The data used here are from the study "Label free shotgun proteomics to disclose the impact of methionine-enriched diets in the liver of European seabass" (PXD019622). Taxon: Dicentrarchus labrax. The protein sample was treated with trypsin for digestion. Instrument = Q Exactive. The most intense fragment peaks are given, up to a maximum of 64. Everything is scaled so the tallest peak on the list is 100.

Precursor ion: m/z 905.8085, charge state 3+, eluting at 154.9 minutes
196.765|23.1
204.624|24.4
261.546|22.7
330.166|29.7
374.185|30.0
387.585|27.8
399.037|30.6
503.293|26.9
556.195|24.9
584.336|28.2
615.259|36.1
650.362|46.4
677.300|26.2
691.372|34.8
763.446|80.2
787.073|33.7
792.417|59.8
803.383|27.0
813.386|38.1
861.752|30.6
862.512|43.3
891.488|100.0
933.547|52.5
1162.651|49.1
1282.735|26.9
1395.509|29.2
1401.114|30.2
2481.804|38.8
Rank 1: DPTSDVVVNIC[Carbamidomethyl]GILNNLVTSSSLAAR
Match confidence: 60%
Peak identities: y7 (691.372) | y8 (792.417) | y9 (891.488) | b6 (615.259) | b8 (813.386)